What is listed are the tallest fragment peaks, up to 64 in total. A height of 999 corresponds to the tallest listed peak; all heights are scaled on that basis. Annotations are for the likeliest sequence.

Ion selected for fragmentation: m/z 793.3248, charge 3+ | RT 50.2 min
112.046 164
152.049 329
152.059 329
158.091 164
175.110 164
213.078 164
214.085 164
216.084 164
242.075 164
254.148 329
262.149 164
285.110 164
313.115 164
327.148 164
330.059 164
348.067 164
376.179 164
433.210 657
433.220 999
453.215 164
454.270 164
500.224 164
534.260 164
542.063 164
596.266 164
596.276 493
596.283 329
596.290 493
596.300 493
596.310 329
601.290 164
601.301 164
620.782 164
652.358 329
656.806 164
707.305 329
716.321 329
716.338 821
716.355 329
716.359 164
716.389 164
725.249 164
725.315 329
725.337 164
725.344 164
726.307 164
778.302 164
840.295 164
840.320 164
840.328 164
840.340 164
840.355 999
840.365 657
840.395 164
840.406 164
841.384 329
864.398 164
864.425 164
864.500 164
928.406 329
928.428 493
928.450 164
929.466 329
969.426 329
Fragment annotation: {"158.091": "y1-NH3", "262.149": "y2", "433.220": "y4", "454.270": "b4", "500.224": "b9++", "596.276": "y5", "601.301": "b5", "707.305": "y6-H2O", "716.338": "b6", "725.315": "y6", "778.302": "b15-H3PO4++", "840.328": "y16-H3PO4++", "840.355": "y7", "928.428": "b8"}
Top candidate: RPSLM[Oxidation]DPDAGS[Phospho]DAEDEYGNSR - 0.99
Mods: oxidation on M5 and phosphorylation on S11 | Molecular formula: C91H141N28O43PS | Monoisotopic mass: 2376.9166 Da | Intensity explained: 32% | Cleavages seen: 10 of 20 | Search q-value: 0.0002 | Protein: PF6 protein (CHLRE_10g434400v5, Q9ATK5) | Protein positions: 1557-1577 | Taxon: Chlamydomonas reinhardtii | Order not fixed by the main ion series: R1-L4, P7-D8, G10-E14, G18-N19, S20-R21

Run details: Source organism: Chlamydomonas reinhardtii. Peptides were produced with trypsin as the protease. Spectrometer: TripleTOF 5600.